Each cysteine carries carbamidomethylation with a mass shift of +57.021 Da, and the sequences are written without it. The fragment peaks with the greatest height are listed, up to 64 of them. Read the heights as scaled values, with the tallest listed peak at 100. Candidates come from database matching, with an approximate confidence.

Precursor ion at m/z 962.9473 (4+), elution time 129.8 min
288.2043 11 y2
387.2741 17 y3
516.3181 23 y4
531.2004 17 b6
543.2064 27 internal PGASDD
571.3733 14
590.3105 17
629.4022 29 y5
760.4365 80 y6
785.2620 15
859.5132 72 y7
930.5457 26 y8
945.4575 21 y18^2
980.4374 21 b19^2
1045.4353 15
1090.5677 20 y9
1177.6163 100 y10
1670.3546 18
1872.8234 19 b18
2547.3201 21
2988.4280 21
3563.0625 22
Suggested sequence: DGAESAILANCHFDSVANSPGASDDAVSCAVMLEVLR (90%)
Molecular formula: C159H254N46O59S3 | Explained intensity: 77% | Backbone bonds with an ion: 12 of 36 | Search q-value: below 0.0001 | Source protein: Endoplasmic reticulum metallopeptidase 1 (Ermp1, Q3UVK0) | Organism: Mus musculus | Measured neutral mass: 3847.760 Da | Order taken from the database: D1-A6, I7-N18, P20-V27, L36-R37

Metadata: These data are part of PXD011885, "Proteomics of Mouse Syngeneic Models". Organism: Mus musculus. Enzyme: trypsin. Mass spectrometer Q Exactive, fragmentation HCD.